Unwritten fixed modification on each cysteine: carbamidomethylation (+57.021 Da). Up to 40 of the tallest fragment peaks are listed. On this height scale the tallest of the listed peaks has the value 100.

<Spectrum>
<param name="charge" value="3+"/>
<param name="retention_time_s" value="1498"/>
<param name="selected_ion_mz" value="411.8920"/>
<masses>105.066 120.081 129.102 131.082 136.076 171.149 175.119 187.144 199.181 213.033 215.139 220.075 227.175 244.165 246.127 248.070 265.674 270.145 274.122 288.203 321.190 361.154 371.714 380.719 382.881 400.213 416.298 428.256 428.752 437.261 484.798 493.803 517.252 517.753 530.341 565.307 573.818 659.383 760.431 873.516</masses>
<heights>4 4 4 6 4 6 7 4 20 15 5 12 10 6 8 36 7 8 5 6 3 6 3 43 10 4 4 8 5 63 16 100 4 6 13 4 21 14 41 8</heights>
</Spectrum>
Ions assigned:
- 493.803: y8++
- 437.261: y7++
- 380.719: y6++
- 760.431: y6
- 248.070: b2
- 573.818: y9++
- 199.181: int. LL-CO
- 484.798: y8-H2O++
- 659.383: y5
- 530.341: y4
- 220.075: a2
- 382.881: y9+++
- 227.175: int. LL
- 873.516: y7
- 246.127: int. CL-CO
- 428.256: y7-H2O++
- 265.674: y4++
- 175.119: y1
- 288.203: y2
- 361.154: b3
- 428.752: y7-NH3++
- 274.122: int. CL
- 215.139: int. LT
- 565.307: y9-NH3++
- 416.298: y3
- 187.144: int. LT-CO
- 371.714: y6-H2O++
- 321.190: y5-H2O++
Best hit: SCLLTENKIR
Confidence in the match: confident
Alternative assignments: none close
Elemental formula: C51H92N16O17S | Monoisotopic mass: 1232.6547 Da

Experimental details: Sample details: run type: standard. Spectra were acquired by HCD fragmentation. Sample: chemically synthesised peptides.